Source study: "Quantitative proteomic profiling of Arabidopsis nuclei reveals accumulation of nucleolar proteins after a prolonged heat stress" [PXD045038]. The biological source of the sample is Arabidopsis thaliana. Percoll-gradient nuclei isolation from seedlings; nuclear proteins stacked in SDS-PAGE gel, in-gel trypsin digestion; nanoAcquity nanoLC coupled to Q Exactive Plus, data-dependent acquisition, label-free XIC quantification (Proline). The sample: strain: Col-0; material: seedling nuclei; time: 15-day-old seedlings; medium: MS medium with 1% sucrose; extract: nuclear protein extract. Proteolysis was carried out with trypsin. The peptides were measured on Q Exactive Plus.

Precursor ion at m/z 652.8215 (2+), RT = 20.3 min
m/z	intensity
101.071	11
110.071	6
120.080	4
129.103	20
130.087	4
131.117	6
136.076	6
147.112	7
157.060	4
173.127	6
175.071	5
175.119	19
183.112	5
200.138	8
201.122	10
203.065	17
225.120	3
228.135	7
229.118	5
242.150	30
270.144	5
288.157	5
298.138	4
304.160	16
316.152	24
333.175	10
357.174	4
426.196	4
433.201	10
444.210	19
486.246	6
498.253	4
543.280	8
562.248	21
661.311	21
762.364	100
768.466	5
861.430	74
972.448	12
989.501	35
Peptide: SDIQVTVEEER
Confidence: 99%
Mods: none; Molecular formula: C53H89N15O23; Explained intensity: 84%; Neutral mass: 1303.628 Da; Residues the ladder does not order: S1-D2
Fragment ions: imm(Q) (101.071), internal-VT-CO (173.127), a2 (175.071), y1 (175.119), internal-VT-H2O (183.112), internal-QV-CO (200.138), internal-VT (201.122), b2 (203.065), internal-QV (228.135), internal-DI (229.118), internal-IQ (242.150), a3 (288.157), b3-H2O (298.138), y2 (304.160), b3 (316.152), b4-H2O (426.196), y3 (433.201), b4 (444.210), y8-H2O 2+ (486.246), b5 (543.280), y4 (562.248), y5 (661.311), y6 (762.364), y7 (861.430), y8-NH3 (972.448), y8 (989.501)